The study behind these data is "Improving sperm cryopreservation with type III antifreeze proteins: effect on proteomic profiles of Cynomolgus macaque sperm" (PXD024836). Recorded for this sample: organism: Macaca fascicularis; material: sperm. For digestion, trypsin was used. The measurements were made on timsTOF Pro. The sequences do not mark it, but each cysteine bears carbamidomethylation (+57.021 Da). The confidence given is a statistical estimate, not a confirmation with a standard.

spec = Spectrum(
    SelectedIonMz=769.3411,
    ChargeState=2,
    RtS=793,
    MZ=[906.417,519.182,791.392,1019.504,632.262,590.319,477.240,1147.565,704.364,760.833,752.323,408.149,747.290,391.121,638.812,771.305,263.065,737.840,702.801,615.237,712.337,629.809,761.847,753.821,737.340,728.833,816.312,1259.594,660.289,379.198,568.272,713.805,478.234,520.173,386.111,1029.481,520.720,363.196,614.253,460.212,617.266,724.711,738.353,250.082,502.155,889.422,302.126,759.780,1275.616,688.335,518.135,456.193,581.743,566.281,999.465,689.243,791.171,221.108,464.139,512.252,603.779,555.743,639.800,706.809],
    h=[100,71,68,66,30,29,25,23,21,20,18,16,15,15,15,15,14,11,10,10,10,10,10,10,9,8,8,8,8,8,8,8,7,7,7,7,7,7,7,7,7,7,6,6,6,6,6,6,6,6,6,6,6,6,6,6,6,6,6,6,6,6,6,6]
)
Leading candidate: DM[+15.9949]QQLDSNLNSTR
ID confidence: high, 99%
PTMs: oxidation on M2; Formula: C59H100N20O26S; Mass error: -10.5 ppm; Explained intensity: 65%; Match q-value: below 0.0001; Precursor neutral mass: 1536.668 Da; Residues the ladder does not order: D1-M2, S11-R13
Peak assignments: y3 363.196, y4 477.240, y5 590.319, y6 704.364, y7 791.392, y8 906.417, y9 1019.504, y10 1147.565, y11 1275.616, b2 263.065, b3 391.121, b4 519.182, b5 632.262, b6 747.290, y4-NH3 460.212, y11-NH3++ 629.809, b4-NH3 502.155, b5-H2O 614.253, b5-NH3 615.237, b7-H2O 816.312, prec-CH4SO++ 737.340, prec-NH3++ 760.833, prec-CH4SO++ 13C 737.840